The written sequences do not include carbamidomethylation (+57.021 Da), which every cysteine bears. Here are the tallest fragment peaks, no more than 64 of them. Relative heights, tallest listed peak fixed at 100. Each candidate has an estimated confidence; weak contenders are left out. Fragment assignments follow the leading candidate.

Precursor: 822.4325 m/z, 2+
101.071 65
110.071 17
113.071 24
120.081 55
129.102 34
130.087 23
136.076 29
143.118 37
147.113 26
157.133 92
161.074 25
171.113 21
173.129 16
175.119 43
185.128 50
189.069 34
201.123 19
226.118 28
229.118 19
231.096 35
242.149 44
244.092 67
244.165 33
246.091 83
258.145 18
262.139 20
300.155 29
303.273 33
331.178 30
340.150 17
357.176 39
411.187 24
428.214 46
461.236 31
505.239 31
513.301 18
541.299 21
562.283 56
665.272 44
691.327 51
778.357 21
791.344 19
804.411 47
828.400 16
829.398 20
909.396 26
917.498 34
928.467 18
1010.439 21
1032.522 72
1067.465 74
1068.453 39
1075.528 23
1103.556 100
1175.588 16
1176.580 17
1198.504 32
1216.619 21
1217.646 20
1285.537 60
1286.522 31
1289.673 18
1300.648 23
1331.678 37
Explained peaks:
  101.071 imm Q
  129.102 y1-H2O
  130.087 y1-NH3
  147.113 y1
  157.133 a2
  185.128 b2
  258.145 y2-H2O
  300.155 int DLA
  357.176 int LQD
  411.187 b4-NH3
  428.214 b4
  461.236 y4
  513.301 a5
  541.299 b5
  562.283 y5
  691.327 y6
  804.411 y7
  917.498 y8
  1032.522 y9
  1103.556 y10
  1331.678 y12
Peptide candidates:
1. ALQDLADLLETGQEK 0.99
Modifications: none
Formula: C70H118N18O27
Error: +5.5 ppm
Bond coverage: 11 of 14
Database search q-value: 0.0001
From protein: Nesprin-1 (SYNE1, Q8NF91)
Position in protein: 6594-6608
Protein's organism: Homo sapiens
Order not fixed by the main ion series: A1-L2, G12-E14

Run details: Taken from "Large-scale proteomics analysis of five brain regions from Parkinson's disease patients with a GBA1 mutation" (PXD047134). Organism: Homo sapiens. Sample conditions: material: brain tissue; clinical group: idiopathic Parkinson's disease. The proteins were cleaved with trypsin. Fragmentation was carried out by HCD, with Q Exactive HF as the instrument.